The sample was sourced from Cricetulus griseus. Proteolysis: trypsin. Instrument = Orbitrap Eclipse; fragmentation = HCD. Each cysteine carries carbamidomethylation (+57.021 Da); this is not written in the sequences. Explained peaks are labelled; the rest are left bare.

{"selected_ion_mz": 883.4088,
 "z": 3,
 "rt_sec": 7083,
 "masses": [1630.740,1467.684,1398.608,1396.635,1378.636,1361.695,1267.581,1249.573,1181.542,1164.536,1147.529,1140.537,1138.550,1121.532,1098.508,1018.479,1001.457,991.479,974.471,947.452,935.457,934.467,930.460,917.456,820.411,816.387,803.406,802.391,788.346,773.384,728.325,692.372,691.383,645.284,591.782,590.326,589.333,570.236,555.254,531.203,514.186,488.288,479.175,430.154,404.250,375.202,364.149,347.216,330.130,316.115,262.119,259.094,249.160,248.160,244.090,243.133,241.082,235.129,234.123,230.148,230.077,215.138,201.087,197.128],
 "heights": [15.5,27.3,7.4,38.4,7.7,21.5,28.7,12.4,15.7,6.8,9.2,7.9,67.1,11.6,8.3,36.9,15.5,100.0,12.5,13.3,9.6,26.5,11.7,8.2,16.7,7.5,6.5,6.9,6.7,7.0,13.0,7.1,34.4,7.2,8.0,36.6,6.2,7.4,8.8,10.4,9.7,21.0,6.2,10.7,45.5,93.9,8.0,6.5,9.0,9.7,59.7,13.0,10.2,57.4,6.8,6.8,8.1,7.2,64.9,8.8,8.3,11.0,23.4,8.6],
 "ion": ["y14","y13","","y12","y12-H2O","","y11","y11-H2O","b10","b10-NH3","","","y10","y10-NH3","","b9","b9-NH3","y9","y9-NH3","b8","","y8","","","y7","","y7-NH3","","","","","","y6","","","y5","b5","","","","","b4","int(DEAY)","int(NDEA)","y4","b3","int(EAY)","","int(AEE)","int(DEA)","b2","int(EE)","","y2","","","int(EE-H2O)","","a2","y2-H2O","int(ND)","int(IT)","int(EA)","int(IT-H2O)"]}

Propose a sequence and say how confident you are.
  NFLITNDEAYAEEFGNETWGVTK (0.99)

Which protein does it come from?
Calreticulin (CALR, Q8K3H7), residues 329 to 351; number of other genes with the same peptide: 1.